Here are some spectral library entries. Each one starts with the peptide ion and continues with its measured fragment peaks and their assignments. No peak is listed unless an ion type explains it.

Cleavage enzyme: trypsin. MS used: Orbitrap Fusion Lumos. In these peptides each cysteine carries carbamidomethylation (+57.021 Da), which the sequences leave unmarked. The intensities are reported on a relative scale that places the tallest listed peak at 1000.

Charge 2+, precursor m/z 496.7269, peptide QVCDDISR
101.071: 32 "a1"
112.087: 18 "Imm-R-NH3"
133.043: 235 "Imm-C(cam)"
157.108: 30 "y1-H2O"
158.092: 32 "y1-NH3"
175.119: 142 "y1"
200.139: 224 "a2"
210.123: 96 "b2-H2O"
211.107: 57 "b2-NH3"
228.134: 52 "b2"
245.124: 56 "y2-NH3"
262.150: 198 "y2"
276.065: 55 "int(CD)"
357.224: 17 "y3-H2O"
358.208: 18 "y3-NH3"
370.154: 21 "b3-H2O"
371.138: 68 "b3-NH3"
375.234: 297 "y3"
391.091: 115 "int(CDD)"
485.182: 23 "b4-H2O"
490.261: 324 "y4"
504.176: 15 "int(CDDI)"
587.279: 25 "y5-H2O"
588.266: 19 "y5-NH3"
600.206: 94 "b5-H2O"
605.288: 405 "y5"
713.289: 18 "b6-H2O"
747.307: 94 "y6-H2O"
748.295: 60 "y6-NH3"
765.318: 1000 "y6"
864.388: 91 "y7"
P(correct): 0.99

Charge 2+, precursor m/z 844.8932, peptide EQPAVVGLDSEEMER
102.055: 48 "a1"
141.102: 116 "int(PA-CO)"
143.118: 16 "int(AV-CO)"
169.097: 407 "int(PA)"
171.112: 11 "int(AV)"
171.149: 25 "int(VV-CO)"
175.119: 109 "y1"
199.143: 10 "int(VV)"
230.114: 12 "a2"
240.097: 171 "b2-H2O"
241.080: 63 "b2-NH3"
256.165: 11 "int(VVG)"
258.108: 178 "b2"
268.165: 413 "int(PAV)"
304.160: 13 "y2"
337.150: 139 "b3-H2O"
355.161: 21 "b3"
367.233: 79 "int(PAVV)"
408.186: 187 "b4-H2O"
418.175: 13 "y3-NH3"
424.256: 24 "int(PAVVG)"
426.197: 34 "b4"
435.201: 59 "y3"
461.151: 10 "int(DSEE)"
507.254: 46 "b5-H2O"
525.266: 43 "b5"
564.244: 68 "y4"
693.286: 19 "y5"
762.301: 17 "y6-H2O"
780.318: 367 "y6"
878.316: 17 "y7-NH3"
895.343: 229 "y7"
1008.426: 135 "y8"
1047.439: 19 "y9-H2O"
1048.428: 28 "y9-NH3"
1065.449: 1000 "y9"
1146.512: 19 "y10-H2O"
1164.517: 868 "y10"
1263.585: 276 "y11"
1334.623: 125 "y12"
1413.674: 10 "y13-H2O"
1431.675: 531 "y13"
1541.719: 23 "y14-H2O"
P(correct): 0.99

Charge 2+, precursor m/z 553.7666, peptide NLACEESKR
133.043: 16 "Imm-C(cam)"
175.119: 74 "y1"
200.139: 487 "a2"
211.108: 24 "b2-NH3"
228.134: 203 "b2"
232.075: 17 "int(AC)"
281.158: 10 "b3-H2O"
282.145: 21 "b3-NH3"
299.171: 77 "b3"
303.212: 14 "y2"
390.244: 45 "y3"
519.287: 77 "y4"
630.318: 23 "y5-H2O"
648.329: 146 "y5"
808.359: 535 "y6"
861.381: 18 "y7-H2O"
862.374: 26 "y7-NH3"
879.396: 1000 "y7"
992.482: 91 "y8"
1106.522: 276 "p"
P(correct): 0.99